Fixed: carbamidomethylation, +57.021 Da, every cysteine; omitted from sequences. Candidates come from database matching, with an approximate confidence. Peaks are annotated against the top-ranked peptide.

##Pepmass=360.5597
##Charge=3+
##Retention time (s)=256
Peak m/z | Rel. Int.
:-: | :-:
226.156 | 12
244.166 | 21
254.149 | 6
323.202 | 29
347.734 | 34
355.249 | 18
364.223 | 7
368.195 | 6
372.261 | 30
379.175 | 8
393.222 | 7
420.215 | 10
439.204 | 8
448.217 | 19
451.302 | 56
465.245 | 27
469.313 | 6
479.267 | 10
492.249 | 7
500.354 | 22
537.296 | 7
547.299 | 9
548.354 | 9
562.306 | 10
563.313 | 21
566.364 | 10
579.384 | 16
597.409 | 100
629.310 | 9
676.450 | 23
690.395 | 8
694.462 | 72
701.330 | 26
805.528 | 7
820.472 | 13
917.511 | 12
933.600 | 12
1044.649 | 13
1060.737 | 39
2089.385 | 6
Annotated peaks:
- 244.166: y2
- 372.261: y3
- 500.354: y4
- 597.409: y5
- 694.462: y6
- 347.734: y6^2
- 226.156: y2-18
- 805.528: y7-17
- 368.195: b3-18
- 465.245: b4-18
- 690.395: b6-18
- 451.302: int KPPK
- 548.354: int PPKKP
Peptide: EQKPPKKPK (0.99)
Mods: none
Chemical formula: C49H86N14O13
Theoretical neutral mass: 1078.6499 Da
Error: +6.8 ppm
Bonds covered: 5 of 8
Measured neutral mass: 1078.657 Da
Residues whose order the peaks leave open: E1-K3, P8-K9

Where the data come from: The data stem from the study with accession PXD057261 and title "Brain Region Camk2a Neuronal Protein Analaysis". Organism of origin: Mus musculus. Brain tissue sonicated in urea/SDS lysis buffer, lipid and nucleic acid removal, pre-clearing, enrichment of azide-labelled proteins on DBCO agarose beads, digestion, desalting; nanoElute C18 25 cm, 32 min gradient, timsTOF Pro DDA-PASEF. The sample: extract: BONCAT-labelled protein enrichment (DBCO beads). Digested with trypsin. Instrument for these spectra: timsTOF Pro.